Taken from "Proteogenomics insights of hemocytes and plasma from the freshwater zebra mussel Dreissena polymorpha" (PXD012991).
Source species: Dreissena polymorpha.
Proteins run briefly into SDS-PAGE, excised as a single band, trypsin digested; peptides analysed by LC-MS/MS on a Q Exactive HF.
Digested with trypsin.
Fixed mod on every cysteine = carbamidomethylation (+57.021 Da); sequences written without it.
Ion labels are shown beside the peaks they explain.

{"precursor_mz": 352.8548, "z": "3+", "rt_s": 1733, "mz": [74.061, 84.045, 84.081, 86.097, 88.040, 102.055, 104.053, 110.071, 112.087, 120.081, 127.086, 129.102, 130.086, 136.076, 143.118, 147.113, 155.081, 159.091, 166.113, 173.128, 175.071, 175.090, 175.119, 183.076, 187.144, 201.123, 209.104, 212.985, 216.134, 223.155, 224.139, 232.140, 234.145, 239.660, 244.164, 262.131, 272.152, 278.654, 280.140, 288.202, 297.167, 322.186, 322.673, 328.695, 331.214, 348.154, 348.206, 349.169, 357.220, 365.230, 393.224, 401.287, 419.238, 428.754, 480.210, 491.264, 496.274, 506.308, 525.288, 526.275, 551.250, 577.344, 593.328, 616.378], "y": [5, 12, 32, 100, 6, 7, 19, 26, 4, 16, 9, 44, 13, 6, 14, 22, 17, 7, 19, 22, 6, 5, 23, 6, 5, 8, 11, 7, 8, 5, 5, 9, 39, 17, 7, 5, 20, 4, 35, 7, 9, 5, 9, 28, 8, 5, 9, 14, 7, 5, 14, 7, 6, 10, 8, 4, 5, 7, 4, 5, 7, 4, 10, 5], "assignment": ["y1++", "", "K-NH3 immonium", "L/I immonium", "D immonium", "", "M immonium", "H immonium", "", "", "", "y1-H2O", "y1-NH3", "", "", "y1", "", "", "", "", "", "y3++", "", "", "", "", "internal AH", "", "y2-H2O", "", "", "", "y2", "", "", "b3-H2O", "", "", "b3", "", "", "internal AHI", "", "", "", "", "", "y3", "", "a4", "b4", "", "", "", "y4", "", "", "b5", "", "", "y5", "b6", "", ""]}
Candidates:
* AAHILAMDSK | very high
Modified residues: none; Chemical formula: C45H77N13O14S; Calculated monoisotopic mass: 1055.5434 Da; Error: -0.8 ppm; Residues the ladder does not order: A1-H3